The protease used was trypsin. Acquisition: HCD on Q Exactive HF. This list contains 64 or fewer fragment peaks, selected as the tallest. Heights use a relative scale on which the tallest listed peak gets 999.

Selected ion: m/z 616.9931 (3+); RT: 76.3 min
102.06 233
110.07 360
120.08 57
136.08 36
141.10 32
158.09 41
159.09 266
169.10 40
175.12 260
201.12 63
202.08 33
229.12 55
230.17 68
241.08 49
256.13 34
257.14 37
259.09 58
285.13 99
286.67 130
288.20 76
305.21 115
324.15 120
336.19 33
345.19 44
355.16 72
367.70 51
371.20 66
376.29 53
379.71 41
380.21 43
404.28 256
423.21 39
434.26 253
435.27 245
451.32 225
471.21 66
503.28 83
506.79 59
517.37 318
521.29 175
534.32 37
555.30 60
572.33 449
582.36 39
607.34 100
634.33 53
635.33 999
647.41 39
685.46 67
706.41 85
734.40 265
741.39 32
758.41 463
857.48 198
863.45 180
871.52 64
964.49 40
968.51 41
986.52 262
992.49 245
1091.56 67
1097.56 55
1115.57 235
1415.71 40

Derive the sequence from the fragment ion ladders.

The precursor m/z of 616.9931 at charge 3+ translates to a neutral mass of 1847.957 Da.

The y ladder begins at 19.018 (water plus a proton) and is read from the C-terminus:
y1 175.12: +156.10 = R
y2 288.20: +113.08 = L/I
y3 435.27: +147.07 = F
y4 572.33: +137.06 = H
y5 758.41: +186.08 = W
y6 857.48: +99.07 = V
y7 986.52: +129.04 = E
y8 1115.57: +129.05 = E
y(n) 1415.71: +300.14 = tentatively H + Y, or N + W, order unknown
From the last y ion to the intact peptide (MH+): 433.25 = E with the terminal +304.21

Here is the b series, read from the N-terminus and starting from a proton (1.007):
b1 434.26: +433.25 = E with the terminal +304.21
b2 521.29: +87.03 = S
b3 635.33: +114.04 = N
b4 734.40: +99.07 = V
b5 863.45: +129.05 = E
b6 992.49: +129.04 = E
b7 1091.56: +99.07 = V

Calculated mass 1847.949 Da; matched peptide (+304.21)-ESNVEEVWHFLR. Note that the steps do not separate L from I.

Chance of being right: 0.99
Fragment assignments: 175.12 (y1); 288.20 (y2); 435.27 (y3); 572.33 (y4); 286.67 (y4++); 758.41 (y5); 379.71 (y5++); 857.48 (y6); 986.52 (y7); 1115.57 (y8); 1415.71 (y11); 434.26 (b1); 521.29 (b2); 635.33 (b3); 734.40 (b4); 863.45 (b5); 992.49 (b6); 1091.56 (b7); 158.09 (y1-NH3); 555.30 (y4-NH3); 741.39 (y5-NH3); 371.20 (y5-NH3++); 968.51 (y7-H2O); 1097.56 (y8-H2O); 503.28 (b2-H2O); 607.34 (a3); 706.41 (a4); 964.49 (a6); 201.12 (internal-VE-CO); 202.08 (internal-SN); 229.12 (internal-VE); 241.08 (internal-EE-H2O); 257.14 (internal-HF-CO); 259.09 (internal-EE); 285.13 (internal-HF); 324.15 (internal-WH); 423.21 (internal-VWH); 471.21 (internal-WHF); 102.06 (immonium E); 110.07 (immonium H); 120.08 (immonium F); 159.09 (immonium W); 305.21 (cleaved tag)